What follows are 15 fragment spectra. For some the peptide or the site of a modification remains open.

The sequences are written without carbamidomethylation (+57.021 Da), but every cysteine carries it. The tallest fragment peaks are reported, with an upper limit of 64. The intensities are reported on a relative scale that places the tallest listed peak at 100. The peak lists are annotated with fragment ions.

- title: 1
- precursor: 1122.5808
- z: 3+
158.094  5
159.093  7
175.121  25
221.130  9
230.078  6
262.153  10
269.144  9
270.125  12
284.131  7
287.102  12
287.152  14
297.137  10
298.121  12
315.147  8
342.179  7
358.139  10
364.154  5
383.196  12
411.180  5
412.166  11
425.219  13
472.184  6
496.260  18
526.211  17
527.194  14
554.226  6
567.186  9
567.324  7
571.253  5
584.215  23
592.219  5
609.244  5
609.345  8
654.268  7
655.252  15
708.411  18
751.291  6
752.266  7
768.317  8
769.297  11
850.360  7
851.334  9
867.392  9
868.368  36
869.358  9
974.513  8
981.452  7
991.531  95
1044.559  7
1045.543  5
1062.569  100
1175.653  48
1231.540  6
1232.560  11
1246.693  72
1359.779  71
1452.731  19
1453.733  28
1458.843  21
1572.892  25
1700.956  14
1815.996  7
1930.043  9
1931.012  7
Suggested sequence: unidentified

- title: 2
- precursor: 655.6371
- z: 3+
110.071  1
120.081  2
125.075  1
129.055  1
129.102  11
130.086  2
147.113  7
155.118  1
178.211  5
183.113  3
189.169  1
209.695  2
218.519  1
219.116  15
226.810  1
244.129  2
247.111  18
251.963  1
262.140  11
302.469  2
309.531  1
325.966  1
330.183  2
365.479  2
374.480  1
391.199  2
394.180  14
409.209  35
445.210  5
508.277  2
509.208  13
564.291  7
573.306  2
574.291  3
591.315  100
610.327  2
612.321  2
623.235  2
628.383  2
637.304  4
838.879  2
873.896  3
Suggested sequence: no peptide assigned

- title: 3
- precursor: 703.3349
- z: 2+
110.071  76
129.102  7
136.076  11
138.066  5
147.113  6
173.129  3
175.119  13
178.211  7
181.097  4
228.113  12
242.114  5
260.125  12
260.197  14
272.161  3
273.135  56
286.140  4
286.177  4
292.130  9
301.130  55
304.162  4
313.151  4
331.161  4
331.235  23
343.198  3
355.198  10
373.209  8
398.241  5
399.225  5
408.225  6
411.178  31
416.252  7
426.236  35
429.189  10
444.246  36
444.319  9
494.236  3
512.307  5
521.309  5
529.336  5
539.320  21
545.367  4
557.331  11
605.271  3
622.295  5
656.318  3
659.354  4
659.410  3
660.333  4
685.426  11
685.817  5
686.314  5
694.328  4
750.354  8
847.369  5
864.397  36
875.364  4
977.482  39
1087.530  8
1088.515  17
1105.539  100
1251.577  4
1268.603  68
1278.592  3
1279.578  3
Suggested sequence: unknown

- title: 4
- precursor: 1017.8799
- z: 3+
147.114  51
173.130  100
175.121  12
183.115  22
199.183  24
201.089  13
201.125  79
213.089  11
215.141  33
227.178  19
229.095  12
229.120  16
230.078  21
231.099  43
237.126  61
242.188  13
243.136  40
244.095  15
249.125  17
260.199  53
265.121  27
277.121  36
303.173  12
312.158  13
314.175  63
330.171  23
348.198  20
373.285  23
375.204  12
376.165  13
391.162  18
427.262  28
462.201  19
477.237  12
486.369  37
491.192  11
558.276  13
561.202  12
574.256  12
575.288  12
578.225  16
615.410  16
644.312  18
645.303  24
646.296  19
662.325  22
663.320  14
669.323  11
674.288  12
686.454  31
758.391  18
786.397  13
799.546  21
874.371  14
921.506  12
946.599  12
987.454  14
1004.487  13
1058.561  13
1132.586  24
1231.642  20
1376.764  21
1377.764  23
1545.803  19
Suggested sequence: not identified

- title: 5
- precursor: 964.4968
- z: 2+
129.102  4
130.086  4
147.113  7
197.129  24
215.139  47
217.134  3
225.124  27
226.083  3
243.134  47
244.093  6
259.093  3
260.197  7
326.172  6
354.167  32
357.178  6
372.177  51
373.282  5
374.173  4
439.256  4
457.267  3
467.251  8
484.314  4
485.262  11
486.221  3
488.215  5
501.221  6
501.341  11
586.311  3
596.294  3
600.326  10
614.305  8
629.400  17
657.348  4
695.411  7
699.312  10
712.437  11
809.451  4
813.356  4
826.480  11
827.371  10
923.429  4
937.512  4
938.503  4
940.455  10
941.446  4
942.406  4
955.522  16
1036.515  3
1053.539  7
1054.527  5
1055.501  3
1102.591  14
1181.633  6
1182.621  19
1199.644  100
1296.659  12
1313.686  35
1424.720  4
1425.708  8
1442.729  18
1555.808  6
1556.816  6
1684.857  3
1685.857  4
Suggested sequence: no peptide assigned

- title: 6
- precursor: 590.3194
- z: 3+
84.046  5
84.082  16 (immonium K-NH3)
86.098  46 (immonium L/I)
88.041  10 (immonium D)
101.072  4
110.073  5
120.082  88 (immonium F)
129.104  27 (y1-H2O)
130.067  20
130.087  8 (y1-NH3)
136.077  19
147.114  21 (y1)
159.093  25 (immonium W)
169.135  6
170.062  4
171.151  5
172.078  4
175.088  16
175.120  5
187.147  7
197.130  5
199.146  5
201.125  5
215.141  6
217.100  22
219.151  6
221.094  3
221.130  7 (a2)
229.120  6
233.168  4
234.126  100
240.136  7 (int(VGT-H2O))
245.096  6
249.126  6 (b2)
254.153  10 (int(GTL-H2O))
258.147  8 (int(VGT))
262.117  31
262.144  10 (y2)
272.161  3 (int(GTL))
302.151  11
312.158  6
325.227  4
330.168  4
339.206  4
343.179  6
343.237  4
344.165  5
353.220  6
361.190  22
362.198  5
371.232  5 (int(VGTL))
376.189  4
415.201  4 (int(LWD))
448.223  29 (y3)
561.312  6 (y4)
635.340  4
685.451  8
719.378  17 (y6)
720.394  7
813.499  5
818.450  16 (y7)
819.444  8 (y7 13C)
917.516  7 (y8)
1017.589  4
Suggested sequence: TFGRKN(+0.98)FVVGTLWDK, probability 0.80 / TFGRKNFVVGTLWDK with an M+1 precursor, probability 0.20

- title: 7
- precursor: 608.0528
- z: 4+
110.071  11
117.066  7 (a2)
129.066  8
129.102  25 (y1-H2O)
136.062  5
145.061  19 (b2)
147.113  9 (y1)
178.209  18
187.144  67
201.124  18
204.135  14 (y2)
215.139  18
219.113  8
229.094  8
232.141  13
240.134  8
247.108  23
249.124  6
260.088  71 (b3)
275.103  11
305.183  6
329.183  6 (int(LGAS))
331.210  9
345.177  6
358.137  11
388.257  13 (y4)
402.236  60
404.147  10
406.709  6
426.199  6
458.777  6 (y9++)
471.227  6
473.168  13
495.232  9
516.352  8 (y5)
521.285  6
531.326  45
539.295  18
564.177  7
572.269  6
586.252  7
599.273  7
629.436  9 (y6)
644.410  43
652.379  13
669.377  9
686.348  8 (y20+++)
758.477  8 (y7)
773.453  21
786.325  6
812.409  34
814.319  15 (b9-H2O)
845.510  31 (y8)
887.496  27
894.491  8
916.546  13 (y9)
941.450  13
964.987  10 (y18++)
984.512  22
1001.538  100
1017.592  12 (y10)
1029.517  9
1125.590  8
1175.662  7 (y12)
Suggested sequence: SGDLGASDEKFM(+15.99)GTTASELKAIGK, probability 0.99

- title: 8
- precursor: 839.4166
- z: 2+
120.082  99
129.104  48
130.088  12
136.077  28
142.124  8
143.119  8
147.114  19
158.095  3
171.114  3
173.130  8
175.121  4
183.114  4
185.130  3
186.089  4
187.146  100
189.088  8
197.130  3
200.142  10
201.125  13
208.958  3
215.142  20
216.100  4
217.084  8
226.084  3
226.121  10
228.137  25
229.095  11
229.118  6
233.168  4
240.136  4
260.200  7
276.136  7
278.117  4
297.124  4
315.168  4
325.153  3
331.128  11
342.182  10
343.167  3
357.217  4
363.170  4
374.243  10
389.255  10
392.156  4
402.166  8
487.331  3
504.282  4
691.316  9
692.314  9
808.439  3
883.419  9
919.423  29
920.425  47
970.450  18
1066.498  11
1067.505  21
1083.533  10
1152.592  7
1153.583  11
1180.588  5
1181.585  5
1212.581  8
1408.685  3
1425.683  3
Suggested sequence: unknown

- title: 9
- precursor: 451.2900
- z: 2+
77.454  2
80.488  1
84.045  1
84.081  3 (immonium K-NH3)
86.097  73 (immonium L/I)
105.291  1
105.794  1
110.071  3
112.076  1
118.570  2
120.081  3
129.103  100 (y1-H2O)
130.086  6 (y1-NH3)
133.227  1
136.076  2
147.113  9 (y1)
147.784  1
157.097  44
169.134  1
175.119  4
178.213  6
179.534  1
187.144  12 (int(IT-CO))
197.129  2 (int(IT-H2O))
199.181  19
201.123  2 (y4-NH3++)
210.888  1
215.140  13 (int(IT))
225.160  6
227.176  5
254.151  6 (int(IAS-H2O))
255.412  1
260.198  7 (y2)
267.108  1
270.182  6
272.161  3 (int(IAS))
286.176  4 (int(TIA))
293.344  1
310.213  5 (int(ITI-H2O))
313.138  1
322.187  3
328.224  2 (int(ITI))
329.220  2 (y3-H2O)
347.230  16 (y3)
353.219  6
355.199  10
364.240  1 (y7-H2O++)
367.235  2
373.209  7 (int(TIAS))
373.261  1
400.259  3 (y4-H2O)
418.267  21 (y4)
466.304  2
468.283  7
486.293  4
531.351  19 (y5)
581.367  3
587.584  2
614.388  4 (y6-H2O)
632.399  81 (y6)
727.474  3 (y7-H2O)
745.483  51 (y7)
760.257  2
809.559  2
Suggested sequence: (+42.01)-IITIASIK with an M+1 precursor, probability 0.90

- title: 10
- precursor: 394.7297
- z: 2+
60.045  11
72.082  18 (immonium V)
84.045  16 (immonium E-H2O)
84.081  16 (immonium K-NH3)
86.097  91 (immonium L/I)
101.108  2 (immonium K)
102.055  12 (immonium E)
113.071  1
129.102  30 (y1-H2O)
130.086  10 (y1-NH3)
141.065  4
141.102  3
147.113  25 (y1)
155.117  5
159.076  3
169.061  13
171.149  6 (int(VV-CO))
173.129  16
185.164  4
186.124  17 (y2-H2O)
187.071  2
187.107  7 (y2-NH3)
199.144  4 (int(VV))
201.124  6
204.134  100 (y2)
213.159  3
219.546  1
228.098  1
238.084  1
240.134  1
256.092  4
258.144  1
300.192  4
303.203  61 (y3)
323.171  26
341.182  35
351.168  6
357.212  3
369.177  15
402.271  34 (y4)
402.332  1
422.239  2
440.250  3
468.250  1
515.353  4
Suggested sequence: (+42.01)-TIEVVGK with an M+1 precursor, probability 0.90

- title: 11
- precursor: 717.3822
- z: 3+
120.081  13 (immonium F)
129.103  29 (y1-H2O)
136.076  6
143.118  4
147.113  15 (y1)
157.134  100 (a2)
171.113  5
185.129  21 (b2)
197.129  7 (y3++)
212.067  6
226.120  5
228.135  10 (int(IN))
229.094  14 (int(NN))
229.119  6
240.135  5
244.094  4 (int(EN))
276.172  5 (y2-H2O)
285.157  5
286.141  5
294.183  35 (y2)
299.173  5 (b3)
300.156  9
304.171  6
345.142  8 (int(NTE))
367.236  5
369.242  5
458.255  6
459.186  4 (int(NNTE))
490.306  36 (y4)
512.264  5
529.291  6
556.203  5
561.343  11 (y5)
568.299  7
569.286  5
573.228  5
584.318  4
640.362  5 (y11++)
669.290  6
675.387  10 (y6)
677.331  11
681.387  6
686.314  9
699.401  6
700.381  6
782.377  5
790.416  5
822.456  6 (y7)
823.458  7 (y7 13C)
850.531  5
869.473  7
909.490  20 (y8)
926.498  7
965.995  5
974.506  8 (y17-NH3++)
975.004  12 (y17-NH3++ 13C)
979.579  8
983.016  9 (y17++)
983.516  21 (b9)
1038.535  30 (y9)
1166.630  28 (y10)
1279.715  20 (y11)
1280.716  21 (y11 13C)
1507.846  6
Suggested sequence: AINNTENIIKESFNAPVFK with an M+1 precursor, probability 0.80 / AINNTEN(+0.98)IIKESFNAPVFK, probability 0.05

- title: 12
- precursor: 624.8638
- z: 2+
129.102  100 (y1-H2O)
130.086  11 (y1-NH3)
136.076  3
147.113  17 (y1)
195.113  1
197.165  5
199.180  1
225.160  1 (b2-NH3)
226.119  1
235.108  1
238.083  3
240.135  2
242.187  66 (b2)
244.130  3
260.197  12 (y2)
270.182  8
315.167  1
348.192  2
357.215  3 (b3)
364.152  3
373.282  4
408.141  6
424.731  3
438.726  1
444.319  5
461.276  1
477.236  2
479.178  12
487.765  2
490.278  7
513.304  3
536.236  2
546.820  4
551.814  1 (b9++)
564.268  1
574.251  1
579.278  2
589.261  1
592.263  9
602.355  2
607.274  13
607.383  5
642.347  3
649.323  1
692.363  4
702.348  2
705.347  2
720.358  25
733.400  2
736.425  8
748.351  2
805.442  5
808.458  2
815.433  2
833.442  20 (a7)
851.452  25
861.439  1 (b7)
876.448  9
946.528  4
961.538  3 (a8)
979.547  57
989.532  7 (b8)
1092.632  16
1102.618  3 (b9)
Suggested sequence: KLN(+0.98)EFLN(+0.98)KLK, probability 0.99

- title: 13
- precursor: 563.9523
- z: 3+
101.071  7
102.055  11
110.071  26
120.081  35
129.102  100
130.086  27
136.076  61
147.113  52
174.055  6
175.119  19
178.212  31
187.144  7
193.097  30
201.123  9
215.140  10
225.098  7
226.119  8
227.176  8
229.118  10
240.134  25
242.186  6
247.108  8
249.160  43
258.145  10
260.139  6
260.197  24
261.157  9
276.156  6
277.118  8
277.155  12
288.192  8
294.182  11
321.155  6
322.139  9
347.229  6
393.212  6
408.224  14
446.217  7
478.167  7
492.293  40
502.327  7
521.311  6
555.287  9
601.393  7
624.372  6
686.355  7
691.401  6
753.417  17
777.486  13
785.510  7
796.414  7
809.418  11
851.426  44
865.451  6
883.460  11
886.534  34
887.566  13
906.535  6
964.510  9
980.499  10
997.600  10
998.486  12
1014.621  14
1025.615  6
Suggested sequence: not identified

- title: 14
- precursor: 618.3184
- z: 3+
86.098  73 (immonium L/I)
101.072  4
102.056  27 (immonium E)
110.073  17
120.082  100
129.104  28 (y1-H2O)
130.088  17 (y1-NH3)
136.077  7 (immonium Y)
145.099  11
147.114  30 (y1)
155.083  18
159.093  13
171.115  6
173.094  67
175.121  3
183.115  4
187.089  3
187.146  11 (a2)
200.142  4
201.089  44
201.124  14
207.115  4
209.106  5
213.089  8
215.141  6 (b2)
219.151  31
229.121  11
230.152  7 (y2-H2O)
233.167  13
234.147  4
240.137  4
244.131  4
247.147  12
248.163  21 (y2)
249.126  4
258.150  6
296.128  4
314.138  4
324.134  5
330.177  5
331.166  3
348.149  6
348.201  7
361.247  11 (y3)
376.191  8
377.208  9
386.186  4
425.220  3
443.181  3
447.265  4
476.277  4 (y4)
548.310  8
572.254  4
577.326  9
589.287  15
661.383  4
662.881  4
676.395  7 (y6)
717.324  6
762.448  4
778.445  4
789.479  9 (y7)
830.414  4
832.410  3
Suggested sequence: ITN(+0.98)ITEYNNITVN(+0.98)ITK, probability 0.60 / ITNITEYN(+0.98)NITVN(+0.98)ITK, probability 0.20 / ITNITEYNN(+0.98)ITVN(+0.98)ITK, probability 0.15 / ITNITEYNNITVN(+0.98)ITK with an M+1 precursor, probability 0.05

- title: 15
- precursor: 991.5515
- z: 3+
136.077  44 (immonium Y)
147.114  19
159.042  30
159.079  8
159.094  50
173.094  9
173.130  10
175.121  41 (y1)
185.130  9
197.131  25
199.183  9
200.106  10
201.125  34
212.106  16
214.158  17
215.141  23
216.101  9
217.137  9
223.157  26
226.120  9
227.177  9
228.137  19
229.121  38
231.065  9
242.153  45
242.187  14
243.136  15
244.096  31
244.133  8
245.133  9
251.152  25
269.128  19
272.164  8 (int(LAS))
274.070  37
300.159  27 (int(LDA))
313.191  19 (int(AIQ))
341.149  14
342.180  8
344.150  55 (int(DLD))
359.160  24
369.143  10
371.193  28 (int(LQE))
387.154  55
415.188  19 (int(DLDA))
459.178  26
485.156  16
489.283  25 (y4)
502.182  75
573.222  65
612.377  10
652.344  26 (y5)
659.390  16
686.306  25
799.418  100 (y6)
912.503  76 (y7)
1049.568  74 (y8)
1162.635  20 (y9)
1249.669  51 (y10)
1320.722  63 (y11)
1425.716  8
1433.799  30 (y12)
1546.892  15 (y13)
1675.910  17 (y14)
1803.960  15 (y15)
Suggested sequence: (+42.01)-DDLDAIQLKLQELLASLHIFYSNLR with an M+2 precursor, probability 0.80 / DDLDAIQLK(+42.01)LQELLASLHIFYSNLR with an M+2 precursor, probability 0.10 / (+42.01)-DDLDAIQ(+0.98)LKLQELLASLHIFYSNLR with an M+1 precursor, probability 0.05

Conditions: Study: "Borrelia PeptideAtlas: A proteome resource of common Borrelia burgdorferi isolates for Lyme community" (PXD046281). This one is from Borreliella burgdorferi.